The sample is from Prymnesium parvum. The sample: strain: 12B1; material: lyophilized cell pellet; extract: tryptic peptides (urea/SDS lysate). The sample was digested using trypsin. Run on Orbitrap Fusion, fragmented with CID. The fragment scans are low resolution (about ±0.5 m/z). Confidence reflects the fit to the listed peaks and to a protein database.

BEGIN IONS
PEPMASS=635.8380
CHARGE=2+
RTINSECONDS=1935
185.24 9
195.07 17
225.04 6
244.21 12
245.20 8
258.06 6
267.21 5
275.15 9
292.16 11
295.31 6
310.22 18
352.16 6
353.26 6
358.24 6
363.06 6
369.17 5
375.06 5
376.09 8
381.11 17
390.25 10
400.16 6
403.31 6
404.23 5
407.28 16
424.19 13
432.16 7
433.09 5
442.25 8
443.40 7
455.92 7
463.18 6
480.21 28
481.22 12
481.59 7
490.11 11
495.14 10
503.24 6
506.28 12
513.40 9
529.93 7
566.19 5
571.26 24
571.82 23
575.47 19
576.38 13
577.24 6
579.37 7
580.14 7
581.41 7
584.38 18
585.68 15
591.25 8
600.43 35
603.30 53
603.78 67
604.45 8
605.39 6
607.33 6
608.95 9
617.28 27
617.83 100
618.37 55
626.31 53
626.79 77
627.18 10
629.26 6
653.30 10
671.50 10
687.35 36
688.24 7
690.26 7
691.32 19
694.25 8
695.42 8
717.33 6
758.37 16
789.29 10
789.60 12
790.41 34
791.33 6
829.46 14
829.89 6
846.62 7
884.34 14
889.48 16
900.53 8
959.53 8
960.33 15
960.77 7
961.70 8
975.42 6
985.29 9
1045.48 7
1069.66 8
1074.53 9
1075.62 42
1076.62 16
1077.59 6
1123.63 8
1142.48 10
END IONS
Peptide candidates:
1. LVASAAASPAEQR, probability 99%
Mods: none
Mass error: -4.9 ppm
Intensity explained: 22%
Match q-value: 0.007
Protein's organism: Prymnesium parvum
Measured neutral mass: 1269.661 Da
Annotated peaks: 185.24 [a2], 195.07 [b2-H2O], 353.26 [b4-H2O], 424.19 [b5-H2O], 432.16 [y3], 442.25 [b5], 503.24 [y4], 513.40 [b6], 529.93 [y11++], 579.37 [y12++], 584.38 [b7], 600.43 [y5], 626.79 [p-H2O++], 653.30 [b8-H2O], 671.50 [b8], 687.35 [y6], 688.24 [y6 M+1], 758.37 [y7], 829.46 [y8], 900.53 [y9]